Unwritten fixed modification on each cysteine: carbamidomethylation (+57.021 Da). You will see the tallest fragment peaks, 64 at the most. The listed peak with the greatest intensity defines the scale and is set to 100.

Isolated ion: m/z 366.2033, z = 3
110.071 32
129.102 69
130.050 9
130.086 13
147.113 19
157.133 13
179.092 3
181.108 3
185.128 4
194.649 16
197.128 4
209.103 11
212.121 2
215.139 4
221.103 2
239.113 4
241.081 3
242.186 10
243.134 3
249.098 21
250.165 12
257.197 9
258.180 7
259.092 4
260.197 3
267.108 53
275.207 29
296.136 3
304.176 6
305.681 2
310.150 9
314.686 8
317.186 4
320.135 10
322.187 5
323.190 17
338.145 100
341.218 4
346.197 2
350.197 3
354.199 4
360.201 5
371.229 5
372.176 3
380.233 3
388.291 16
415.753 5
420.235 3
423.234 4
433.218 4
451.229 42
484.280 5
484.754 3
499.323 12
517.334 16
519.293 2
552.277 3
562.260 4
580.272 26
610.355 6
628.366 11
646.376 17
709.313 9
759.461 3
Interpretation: [Acetyl]-SHALEEIKK 99%
Calculated monoisotopic mass: 1095.5924 Da | Cleavages seen: 8 of 8 | Species: Homo sapiens | Precursor neutral mass: 1095.588 Da | Residues the ladder does not order: none
Marked peaks: immonium H at 110.07, y1-H2O at 129.10, b1 at 130.05, y1-NH3 at 130.09, y1 at 147.11, int AL-CO at 157.13, int HA-CO at 181.11, int AL at 185.13, y3++ at 194.65, int HA at 209.10, int LE-CO at 215.14, a2 at 239.11, int EE-H2O at 241.08, int IK at 242.19, int LE at 243.13, b2-H2O at 249.10, y4-H2O++ at 250.17, y2-H2O at 257.20, y2-NH3 at 258.18, int EE at 259.09, b2 at 267.11, y2 at 275.21, a3 at 310.15, y5-H2O++ at 314.69, b3-H2O at 320.14, int HAL at 322.19, y8+++ at 323.19, b3 at 338.15, parent-H2O+++ at 360.20, y6-H2O++ at 371.23, int LEE at 372.18, y6++ at 380.23, y3 at 388.29, y7++ at 415.75, a4 at 423.23, b4-H2O at 433.22, b4 at 451.23, y8++ at 484.28, y4-H2O at 499.32, y4 at 517.33, a5 at 552.28, b5-H2O at 562.26, b5 at 580.27, y5-H2O at 628.37, y5 at 646.38, b6 at 709.31, y6 at 759.46

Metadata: Species: Homo sapiens. For these spectra the fragmentation method was HCD.